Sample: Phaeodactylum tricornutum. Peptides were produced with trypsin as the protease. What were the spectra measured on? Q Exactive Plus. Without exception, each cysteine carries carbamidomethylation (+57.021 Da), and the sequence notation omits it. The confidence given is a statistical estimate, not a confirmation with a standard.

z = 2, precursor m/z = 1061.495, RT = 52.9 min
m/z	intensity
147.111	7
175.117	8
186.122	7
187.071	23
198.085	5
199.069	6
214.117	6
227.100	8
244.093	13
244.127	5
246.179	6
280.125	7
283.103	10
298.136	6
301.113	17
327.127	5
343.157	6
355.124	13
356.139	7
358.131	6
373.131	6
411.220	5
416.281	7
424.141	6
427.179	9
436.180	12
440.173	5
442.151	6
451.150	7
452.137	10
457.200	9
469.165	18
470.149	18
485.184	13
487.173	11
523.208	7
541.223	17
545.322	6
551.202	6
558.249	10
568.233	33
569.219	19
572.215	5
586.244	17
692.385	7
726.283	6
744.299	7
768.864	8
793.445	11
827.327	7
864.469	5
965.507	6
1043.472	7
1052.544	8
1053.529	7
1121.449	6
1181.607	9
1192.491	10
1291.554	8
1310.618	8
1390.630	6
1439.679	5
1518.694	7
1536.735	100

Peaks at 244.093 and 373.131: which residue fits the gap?
The interval measures 129.038 and matches glutamate (E), residue mass 129.043.

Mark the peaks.
147.111 (y1), 186.122 (int. NV-CO), 187.071 (b2), 214.117 (int. NV), 227.100 (int. PE), 244.093 (b3), 246.179 (y2), 283.103 (int. GEN-H2O), 301.113 (int. GEN), 343.157 (int. ENV), 355.124 (b4-H2O), 356.139 (int. PEE), 358.131 (int. GGEN), 373.131 (b4), 416.281 (y4), 469.165 (b5-H2O), 470.149 (b5-NH3), 485.184 (int. PEEE), 487.173 (b5), 545.322 (y5), 558.249 (a6), 568.233 (b6-H2O), 569.219 (b6-NH3), 572.215 (int. PEEES), 586.244 (b6), 692.385 (y6), 768.864 (y14²⁺), 793.445 (y7), 864.469 (y8), 965.507 (y9), 1052.544 (y10), 1181.607 (y11), 1310.618 (y12), 1439.679 (y13), 1518.694 (y14-H2O), 1536.735 (y14)

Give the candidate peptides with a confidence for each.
{"EGGENVPEEESTATFEAVVK": 0.99}

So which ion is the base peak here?
What appears at m/z 1536.735 is y14, namely the last 14 residues (PEEESTATFEAVVK), charge 1+.

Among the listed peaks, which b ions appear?
b2, b3, b4, b5 and b6.

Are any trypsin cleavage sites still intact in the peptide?
None.